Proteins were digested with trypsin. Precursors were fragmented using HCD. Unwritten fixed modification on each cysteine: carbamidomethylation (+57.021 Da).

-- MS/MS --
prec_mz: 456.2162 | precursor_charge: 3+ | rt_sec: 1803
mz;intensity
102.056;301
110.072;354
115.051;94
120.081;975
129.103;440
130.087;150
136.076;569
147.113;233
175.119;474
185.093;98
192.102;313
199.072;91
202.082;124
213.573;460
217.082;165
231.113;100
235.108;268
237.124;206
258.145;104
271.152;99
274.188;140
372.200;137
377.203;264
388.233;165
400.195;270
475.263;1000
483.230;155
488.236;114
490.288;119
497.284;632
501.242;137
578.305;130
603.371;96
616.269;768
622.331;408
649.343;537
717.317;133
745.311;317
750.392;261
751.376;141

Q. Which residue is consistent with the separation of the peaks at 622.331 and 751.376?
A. They sit 129.045 apart, and that matches glutamate (E) (residue mass 129.043).

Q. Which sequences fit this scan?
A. RGGETDEFSNVR
Estimated confidence: 0.99

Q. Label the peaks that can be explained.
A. 102.056 (immonium E), 115.051 (internal GG), 120.081 (immonium F), 175.119 (y1), 199.072 (internal TD-H2O), 202.082 (internal SN), 217.082 (internal TD), 235.108 (internal FS), 271.152 (b3), 274.188 (y2), 372.200 (a4), 388.233 (y3), 400.195 (b4), 475.263 (y4), 483.230 (b5-H2O), 501.242 (b5), 616.269 (b6), 622.331 (y5), 717.317 (a7), 745.311 (b7), 751.376 (y6)

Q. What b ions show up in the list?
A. b3, b4, b5, b6 and b7.

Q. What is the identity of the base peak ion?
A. The peak at m/z 475.263 is assigned to y4, which represents the last 4 residues (SNVR), charge 1+.

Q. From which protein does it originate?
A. Acyl-CoA-binding domain-containing protein 5 (ACBD5, Q5T8D3, Homo sapiens), residues 396 to 407.

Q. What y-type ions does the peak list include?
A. y1, y2, y3, y4, y5 and y6.